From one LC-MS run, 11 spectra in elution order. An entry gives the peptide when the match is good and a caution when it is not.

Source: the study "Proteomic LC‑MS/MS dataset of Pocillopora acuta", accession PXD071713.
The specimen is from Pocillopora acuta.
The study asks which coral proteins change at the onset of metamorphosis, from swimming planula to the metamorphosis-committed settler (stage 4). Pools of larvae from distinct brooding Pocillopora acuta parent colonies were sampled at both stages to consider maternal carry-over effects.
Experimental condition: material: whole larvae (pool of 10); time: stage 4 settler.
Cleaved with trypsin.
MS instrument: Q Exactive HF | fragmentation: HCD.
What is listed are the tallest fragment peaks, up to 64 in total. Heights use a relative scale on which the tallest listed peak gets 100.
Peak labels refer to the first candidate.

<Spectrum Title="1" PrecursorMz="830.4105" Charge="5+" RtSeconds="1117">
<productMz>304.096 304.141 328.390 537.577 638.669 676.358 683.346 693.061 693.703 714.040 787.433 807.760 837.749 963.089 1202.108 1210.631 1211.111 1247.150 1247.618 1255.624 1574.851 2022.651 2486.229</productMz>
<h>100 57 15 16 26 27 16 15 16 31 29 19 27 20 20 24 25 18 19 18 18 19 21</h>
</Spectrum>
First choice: not identified

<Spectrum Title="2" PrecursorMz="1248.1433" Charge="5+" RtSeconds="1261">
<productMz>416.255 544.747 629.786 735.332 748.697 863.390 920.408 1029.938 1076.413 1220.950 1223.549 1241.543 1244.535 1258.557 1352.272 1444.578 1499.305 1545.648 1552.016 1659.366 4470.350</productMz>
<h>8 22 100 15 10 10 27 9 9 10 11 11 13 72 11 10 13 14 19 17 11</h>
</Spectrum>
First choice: none found

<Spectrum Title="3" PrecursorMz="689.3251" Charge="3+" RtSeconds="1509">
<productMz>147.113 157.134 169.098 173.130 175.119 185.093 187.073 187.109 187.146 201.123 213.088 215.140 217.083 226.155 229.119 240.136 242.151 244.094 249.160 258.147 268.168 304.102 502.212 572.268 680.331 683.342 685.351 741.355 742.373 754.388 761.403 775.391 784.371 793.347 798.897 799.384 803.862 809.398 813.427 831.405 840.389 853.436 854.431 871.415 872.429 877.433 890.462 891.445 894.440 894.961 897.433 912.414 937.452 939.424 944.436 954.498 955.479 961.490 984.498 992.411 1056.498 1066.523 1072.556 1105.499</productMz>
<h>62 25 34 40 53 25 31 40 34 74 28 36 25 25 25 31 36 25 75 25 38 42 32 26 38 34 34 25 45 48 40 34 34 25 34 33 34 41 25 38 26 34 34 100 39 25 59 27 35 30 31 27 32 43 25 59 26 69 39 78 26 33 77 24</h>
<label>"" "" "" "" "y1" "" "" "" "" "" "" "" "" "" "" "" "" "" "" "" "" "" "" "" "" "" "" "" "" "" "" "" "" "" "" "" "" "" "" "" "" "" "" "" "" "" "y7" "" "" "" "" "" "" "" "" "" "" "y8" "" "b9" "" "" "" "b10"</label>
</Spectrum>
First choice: (-17.03)-QQGHQATEEIAEESEKIR
Certainty: toss-up

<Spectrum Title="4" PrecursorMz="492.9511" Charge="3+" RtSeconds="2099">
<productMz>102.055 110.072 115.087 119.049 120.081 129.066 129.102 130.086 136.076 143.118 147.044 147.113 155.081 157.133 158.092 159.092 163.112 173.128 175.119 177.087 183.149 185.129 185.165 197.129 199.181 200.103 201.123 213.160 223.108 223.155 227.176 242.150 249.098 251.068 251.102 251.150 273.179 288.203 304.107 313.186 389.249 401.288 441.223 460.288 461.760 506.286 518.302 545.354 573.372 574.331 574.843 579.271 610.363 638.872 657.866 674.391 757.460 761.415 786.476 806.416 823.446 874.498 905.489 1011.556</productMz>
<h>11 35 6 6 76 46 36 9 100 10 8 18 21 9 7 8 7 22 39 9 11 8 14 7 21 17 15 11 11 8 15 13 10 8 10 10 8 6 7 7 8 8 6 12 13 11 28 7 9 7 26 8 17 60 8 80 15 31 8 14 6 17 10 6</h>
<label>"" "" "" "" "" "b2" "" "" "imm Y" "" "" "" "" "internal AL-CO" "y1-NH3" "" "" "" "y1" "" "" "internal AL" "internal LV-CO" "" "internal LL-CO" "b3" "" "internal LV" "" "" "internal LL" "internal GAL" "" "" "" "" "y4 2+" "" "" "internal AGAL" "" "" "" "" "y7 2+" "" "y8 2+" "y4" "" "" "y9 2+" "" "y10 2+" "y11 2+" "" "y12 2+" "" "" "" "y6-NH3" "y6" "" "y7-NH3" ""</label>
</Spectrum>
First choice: GAAGALLVYDITRR as its M+1 isotope
Certainty: very likely

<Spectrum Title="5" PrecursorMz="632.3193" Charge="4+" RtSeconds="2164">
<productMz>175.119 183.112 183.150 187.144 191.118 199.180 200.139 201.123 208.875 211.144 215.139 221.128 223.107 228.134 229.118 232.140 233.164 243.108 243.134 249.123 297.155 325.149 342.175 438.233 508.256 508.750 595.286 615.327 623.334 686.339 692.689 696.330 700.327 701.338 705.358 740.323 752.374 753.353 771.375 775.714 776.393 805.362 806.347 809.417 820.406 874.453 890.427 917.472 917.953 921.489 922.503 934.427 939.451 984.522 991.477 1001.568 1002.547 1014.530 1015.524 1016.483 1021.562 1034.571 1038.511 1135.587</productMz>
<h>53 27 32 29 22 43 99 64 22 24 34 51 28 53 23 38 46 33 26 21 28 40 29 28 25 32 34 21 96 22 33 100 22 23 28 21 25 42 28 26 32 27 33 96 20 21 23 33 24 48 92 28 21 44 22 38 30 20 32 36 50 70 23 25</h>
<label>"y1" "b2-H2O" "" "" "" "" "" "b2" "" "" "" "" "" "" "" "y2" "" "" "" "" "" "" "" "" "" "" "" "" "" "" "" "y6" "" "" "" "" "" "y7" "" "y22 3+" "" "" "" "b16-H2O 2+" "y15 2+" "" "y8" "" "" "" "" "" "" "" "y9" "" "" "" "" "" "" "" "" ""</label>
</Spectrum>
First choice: SLSYGAIGHVLGHELTHGFDTTGR as its M+1 isotope
Certainty: long shot
Further peaks fit a co-eluting peptide: QNVLLTFTDGR (2+, m/z 632.34): b2 243.11, b3 342.18, y5 595.29, y8 922.50, y9 1021.56

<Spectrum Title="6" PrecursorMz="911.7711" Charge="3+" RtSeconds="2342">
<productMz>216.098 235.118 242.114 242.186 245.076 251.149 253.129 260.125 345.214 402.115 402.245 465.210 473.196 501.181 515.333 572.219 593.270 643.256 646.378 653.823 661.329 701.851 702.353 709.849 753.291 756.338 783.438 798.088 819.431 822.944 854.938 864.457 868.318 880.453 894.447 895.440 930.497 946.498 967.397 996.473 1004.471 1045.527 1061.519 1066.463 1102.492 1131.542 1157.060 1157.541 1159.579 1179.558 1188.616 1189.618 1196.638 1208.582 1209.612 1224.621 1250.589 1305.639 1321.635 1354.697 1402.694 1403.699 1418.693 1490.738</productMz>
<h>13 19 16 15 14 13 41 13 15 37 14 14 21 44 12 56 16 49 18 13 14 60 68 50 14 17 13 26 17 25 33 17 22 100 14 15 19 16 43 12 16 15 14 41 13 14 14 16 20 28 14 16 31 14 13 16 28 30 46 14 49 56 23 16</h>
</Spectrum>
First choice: not identified

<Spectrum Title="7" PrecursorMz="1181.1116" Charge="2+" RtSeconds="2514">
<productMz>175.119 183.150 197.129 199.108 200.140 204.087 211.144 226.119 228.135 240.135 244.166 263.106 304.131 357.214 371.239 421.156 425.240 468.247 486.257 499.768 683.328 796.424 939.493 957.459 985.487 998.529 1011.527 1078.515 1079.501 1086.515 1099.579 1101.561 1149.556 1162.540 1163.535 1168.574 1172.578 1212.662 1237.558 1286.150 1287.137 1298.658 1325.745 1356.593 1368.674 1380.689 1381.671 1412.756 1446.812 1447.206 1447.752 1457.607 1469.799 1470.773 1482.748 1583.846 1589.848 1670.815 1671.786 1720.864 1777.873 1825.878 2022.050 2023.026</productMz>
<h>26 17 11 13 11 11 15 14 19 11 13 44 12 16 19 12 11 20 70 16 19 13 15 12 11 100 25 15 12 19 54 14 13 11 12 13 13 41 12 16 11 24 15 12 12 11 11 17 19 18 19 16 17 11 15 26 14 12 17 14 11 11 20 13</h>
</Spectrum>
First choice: none found

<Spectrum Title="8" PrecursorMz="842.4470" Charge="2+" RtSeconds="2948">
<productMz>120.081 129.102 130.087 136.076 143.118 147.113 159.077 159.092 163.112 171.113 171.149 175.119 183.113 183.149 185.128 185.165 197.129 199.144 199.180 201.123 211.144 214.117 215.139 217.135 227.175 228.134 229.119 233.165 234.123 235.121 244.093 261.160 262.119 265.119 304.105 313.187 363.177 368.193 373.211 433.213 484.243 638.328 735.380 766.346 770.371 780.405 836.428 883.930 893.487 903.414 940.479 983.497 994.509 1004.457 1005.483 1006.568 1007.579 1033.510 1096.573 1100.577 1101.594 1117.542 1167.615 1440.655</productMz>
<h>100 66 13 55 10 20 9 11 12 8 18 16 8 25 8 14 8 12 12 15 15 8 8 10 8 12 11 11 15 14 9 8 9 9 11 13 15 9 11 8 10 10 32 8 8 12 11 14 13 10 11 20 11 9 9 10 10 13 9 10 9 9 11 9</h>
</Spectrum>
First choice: no confident match

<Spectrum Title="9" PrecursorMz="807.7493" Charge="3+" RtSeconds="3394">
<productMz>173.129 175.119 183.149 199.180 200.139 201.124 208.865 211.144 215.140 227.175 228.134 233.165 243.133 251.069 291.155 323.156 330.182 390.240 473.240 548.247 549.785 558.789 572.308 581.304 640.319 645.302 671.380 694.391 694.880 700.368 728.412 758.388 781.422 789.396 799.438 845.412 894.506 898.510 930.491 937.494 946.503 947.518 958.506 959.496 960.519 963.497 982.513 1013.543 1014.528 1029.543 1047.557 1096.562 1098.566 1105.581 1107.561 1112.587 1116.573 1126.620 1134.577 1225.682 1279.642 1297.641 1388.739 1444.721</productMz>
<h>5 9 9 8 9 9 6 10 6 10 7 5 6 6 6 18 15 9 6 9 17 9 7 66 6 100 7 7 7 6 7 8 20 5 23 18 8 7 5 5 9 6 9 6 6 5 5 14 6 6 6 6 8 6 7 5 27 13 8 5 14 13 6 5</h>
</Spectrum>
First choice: unassigned

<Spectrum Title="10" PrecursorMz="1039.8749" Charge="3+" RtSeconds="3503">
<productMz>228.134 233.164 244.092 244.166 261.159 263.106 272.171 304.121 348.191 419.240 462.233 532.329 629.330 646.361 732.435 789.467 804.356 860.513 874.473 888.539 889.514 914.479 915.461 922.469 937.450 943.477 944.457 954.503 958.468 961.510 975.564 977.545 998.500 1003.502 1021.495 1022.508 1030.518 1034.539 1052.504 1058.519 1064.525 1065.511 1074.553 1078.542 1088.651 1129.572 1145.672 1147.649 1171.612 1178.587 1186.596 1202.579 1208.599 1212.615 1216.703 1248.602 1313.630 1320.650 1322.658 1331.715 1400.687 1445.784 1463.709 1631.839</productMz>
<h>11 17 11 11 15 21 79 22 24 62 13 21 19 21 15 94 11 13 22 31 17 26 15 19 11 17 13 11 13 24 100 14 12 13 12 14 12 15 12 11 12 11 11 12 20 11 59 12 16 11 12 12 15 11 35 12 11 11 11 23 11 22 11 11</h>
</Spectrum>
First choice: no reliable match

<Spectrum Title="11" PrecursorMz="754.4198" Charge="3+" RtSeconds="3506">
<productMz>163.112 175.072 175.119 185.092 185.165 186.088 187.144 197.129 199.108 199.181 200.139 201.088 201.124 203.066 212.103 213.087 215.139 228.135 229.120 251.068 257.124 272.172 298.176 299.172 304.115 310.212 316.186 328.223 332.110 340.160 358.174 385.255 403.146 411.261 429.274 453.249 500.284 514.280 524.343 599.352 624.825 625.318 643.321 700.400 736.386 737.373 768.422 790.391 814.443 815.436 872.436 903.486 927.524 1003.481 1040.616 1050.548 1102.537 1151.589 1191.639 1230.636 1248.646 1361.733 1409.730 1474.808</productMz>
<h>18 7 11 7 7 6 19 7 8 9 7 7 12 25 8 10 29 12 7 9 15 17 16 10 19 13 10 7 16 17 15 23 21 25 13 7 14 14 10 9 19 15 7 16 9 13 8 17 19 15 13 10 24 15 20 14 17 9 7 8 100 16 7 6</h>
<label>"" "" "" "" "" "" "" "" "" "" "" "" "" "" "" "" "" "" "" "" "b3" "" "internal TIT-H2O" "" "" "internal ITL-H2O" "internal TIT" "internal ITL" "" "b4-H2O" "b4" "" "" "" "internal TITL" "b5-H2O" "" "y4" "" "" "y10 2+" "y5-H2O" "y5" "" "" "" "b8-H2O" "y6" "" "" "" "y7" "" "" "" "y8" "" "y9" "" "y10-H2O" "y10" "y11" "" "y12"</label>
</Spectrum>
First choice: AGQTITLTIIPTFIFEHMVK as its M+1 isotope
Certainty: very likely